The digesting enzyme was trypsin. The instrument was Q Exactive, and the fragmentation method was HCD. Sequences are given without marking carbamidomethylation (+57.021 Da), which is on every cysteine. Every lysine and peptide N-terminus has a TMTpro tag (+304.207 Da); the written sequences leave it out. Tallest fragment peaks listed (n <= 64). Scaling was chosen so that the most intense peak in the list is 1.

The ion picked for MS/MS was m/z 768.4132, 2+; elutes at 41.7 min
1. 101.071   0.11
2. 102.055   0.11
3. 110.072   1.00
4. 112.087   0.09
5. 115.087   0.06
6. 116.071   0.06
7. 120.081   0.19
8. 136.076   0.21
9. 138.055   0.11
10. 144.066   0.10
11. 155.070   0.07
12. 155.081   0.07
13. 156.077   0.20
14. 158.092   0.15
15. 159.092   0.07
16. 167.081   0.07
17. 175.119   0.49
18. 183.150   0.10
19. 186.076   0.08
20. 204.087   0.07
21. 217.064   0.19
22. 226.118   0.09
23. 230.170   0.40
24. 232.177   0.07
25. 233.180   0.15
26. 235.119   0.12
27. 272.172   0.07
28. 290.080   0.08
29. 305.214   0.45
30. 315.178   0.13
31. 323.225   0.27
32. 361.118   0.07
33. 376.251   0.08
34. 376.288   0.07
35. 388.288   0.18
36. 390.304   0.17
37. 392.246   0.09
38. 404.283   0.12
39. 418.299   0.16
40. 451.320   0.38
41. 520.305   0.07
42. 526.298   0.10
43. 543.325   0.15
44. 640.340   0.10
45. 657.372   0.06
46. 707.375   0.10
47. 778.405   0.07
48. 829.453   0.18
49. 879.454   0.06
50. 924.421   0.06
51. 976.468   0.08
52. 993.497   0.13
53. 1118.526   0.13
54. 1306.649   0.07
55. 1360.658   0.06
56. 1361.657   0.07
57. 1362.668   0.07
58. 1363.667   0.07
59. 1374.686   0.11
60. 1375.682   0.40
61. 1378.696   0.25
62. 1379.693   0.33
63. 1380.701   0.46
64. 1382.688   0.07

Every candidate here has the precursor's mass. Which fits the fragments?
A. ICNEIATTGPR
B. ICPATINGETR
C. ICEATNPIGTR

Answer: C

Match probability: 99%
Annotation:
ion	m/z
y(1)	175.119
y(5)	543.325
y(6)	657.372
y(8)	829.453
y(10)	1118.526
b(1)	418.299
b(3)	707.375
b(4)	778.405
b(5)	879.454
b(6)	993.497
y(1)-NH3	158.092
y(3)-H2O	315.178
y(5)-NH3	526.298
y(6)-NH3	640.340
b(6)-NH3	976.468
a(1)	390.304
internal CEA	361.118
E immonium	102.055
R-NH3 immonium	112.087
tag ion	305.214